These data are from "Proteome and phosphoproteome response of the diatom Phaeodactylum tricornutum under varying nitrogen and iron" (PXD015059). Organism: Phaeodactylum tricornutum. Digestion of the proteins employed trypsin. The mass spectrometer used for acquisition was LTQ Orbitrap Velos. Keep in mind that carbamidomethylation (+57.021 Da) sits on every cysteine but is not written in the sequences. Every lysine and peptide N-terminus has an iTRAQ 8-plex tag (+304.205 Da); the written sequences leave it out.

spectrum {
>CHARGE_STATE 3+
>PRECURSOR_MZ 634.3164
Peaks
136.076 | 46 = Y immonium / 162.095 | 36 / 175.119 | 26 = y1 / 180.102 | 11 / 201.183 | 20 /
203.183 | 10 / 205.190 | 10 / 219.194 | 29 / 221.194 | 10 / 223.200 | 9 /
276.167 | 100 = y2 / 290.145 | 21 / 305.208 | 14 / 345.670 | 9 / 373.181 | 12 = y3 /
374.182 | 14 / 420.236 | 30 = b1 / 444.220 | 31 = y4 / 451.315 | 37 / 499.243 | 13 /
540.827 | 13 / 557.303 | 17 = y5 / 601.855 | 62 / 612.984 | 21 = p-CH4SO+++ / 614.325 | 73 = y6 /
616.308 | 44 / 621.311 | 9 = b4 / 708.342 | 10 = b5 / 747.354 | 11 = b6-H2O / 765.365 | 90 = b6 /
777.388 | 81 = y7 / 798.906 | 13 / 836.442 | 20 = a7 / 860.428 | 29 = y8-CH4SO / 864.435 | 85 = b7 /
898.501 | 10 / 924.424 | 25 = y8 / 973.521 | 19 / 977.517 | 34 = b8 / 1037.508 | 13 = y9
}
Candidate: DGSGSGVLM(+15.99)YGLAD(-18.01)TR
Est. probability: 90%
Explained intensity: 65%